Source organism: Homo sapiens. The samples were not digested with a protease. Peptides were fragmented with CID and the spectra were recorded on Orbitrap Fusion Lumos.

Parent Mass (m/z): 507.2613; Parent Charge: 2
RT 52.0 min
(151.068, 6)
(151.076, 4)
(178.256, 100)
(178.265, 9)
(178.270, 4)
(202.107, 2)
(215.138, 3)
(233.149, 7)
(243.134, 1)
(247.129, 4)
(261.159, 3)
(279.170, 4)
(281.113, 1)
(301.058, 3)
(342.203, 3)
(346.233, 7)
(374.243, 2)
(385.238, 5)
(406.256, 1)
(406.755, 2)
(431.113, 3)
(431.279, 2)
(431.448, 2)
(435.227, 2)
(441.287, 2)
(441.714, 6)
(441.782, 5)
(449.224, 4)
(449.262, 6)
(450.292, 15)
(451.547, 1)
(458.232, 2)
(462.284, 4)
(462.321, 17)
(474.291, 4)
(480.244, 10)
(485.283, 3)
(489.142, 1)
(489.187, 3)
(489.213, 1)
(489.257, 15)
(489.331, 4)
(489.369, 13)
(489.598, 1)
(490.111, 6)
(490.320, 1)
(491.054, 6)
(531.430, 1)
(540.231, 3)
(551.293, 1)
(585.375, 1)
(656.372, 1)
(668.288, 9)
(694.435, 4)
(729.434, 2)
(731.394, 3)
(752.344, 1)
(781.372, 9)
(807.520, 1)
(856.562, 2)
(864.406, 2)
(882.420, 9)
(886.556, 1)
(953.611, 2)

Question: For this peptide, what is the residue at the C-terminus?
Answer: Leucine or isoleucine, L/I.

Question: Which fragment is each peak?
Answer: {"y2": 233.149, "y3": 346.233, "y4": 474.291, "b5": 540.231, "b6": 668.288, "b7": 781.372, "b8": 882.420, "y2-H2O": 215.138, "y7-H2O": 731.394, "b8-H2O": 864.406}

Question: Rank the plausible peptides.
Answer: YTTSSQLTL - high

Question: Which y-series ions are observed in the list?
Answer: y2, y3 and y4.

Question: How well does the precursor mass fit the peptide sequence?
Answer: The calculated m/z is 507.2611, so the error is +0.4 ppm.

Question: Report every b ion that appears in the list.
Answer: b5, b6, b7 and b8.